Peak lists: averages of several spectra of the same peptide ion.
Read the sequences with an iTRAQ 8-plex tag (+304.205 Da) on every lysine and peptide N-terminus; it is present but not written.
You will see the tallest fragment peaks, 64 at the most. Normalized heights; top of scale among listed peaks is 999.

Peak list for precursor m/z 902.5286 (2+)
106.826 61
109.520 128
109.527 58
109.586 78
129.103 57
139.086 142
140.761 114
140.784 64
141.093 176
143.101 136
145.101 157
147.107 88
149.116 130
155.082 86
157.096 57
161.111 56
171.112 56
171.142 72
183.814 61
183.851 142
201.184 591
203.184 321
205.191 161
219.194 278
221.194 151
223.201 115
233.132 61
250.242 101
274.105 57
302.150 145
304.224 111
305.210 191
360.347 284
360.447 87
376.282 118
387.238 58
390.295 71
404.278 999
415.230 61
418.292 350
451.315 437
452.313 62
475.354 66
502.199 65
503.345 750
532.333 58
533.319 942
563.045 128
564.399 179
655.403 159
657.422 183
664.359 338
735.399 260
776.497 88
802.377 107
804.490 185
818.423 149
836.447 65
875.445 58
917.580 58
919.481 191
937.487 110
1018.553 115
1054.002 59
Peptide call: IDMATTVLGFK
Est. probability: 0.99
Bond coverage: 8 of 10; Taxon: Arabidopsis thaliana; Residues the ladder does not order: V7-L8, G9-F10
Fragment annotation: y1 = 451.315, y3 = 655.403, b1 = 418.292, b2 = 533.319, b3 = 664.359, b4 = 735.399, b5 = 836.447, b6 = 937.487, b6-H2O = 919.481, b7-H2O = 1018.553, a1 = 390.295, tag ion = 305.210, y1 iso1 = 452.313

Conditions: The specimen is from Arabidopsis thaliana. MS/MS fragmentation: HCD.